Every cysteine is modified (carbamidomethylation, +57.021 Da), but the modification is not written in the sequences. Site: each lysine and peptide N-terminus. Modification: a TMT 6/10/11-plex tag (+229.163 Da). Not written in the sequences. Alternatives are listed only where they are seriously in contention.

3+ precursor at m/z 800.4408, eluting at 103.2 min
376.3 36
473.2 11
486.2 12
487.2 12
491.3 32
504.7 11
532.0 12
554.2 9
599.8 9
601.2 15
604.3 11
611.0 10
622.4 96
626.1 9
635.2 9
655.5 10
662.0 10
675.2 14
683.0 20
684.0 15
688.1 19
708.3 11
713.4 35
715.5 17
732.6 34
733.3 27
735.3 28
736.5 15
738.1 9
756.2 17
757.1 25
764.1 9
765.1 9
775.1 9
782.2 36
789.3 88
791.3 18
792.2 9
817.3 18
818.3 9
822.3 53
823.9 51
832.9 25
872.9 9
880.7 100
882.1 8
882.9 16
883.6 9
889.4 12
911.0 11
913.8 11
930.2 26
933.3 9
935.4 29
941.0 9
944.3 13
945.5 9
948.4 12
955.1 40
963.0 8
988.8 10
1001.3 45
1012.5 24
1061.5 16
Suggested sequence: HIDLGPSMLGDVLSIMDK, 0.99
Mods: only the fixed ones | Chemical formula: C100[13C]8H181N23[15N]2O31S2 | From protein: Cdc42 effector protein 4 (CDC42EP4, Q9H3Q1) | Organism: Homo sapiens
Matched peaks:
y1: 376.3
y2-H2O: 473.2
y2: 491.3
y3-H2O or y9(2+): 604.3
y3: 622.4
b10(2+): 626.1
b4: 708.3
b12(2+): 732.6
y4: 735.3
b13(2+): 789.3
y5: 822.3
b14-H2O(2+): 823.9
b14(2+): 832.9
b15-H2O(2+): 880.7
b15(2+): 889.4
y6: 935.4
b16(2+): 955.1
b17(2+): 1012.5

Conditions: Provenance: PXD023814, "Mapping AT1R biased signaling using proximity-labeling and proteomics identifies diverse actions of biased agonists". The sample comes from Homo sapiens. The sample: material: cells (streptavidin-enriched proximity-labeled proteins); genotype: doxycycline-inducible AT1R-APEX overexpression; extract: biotin-streptavidin enrichment; method: TMT multiplexed labeling, Orbitrap. Enzyme: trypsin. Tandem mass spectra were obtained by CID. Fragment masses are of low resolution, good to about 0.5 m/z.